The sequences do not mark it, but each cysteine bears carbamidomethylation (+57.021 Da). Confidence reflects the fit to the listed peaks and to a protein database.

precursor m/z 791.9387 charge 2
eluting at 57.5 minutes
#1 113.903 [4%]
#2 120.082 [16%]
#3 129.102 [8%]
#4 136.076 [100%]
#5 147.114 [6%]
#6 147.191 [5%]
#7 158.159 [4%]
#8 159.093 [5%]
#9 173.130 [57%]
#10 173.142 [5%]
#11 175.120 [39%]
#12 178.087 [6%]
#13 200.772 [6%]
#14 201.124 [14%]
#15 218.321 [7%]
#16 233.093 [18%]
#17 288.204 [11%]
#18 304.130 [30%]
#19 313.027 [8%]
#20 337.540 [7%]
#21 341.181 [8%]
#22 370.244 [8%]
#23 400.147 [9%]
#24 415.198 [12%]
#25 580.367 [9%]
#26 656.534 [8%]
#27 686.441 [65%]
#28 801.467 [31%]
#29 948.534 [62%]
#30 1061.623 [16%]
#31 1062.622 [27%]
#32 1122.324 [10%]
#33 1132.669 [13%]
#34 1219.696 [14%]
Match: SLYSALFDWIVLR
Estimated probability: 0.99
PTMs: none | Theoretical neutral mass: 1581.8555 Da | Precursor error: +4.6 ppm | Matched intensity: 72% | Bond coverage: 9 of 12 | Source protein: Unconventional myosin-IXb (MYO9B, Q13459) | Position in protein: 484-496 | Taxon: Homo sapiens | Residues the ladder does not order: S1-L2, W9-V11
Peak labels:
175.120 → y1 +R
288.204 → y2 +L
686.441 → y5 +WIV
801.467 → y6 +D
948.534 → y7 +F
1061.623 → y8 +L
1132.669 → y9 +A
1219.696 → y10 +S
201.124 → b2 +SL
370.244 → y3-NH3
173.130 → a2
415.198 → int. DWI
120.082 → immonium F
136.076 → immonium Y
159.093 → immonium W

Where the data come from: Species sampled: Homo sapiens. The protease here was trypsin. Fragmentation was done with HCD.